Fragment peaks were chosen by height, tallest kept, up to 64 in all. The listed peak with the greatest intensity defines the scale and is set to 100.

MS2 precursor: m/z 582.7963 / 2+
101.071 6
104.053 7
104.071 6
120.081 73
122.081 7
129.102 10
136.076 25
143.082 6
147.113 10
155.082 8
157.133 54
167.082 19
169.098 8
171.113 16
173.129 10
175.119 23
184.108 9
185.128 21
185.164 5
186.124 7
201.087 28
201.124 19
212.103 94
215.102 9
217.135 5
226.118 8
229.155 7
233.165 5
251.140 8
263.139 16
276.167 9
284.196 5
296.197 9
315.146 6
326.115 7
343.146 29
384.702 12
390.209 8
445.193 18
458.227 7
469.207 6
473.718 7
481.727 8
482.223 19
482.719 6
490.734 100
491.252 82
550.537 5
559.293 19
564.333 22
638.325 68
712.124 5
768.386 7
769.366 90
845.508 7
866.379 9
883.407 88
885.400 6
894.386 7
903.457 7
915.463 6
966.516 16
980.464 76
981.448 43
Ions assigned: 104.053 (imm M), 120.081 (imm F), 157.133 (a(2)+), 175.119 (y(1)+), 184.108 (int PN-CO), 185.128 (b(2)+), 212.103 (int PN), 276.167 (y(2)+), 343.146 (int PNM), 390.209 (y(3)+), 481.727 (y(8)-H2O++), 482.223 (y(8)-NH3++), 490.734 (y(8)++), 491.252 (y(4)+), 638.325 (y(5)+), 769.366 (y(6)+), 866.379 (y(7)-NH3+), 883.407 (y(7)+), 980.464 (y(8)+)
Proposed peptide: ALPNMFTNTR
Est. probability: 99%
Modified residues: none | Formula: C50H81N15O15S | Intensity explained: 64% | Bonds covered: 8 of 9 | Protein: Protein transport protein Sec24B (SEC24B, O95487) | Residues: 775-784 | Observed mass: 1163.578 Da

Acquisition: Sample species: Homo sapiens. Sample details: method: Q Exactive, LC-MS/MS. Fragmentation mode: HCD.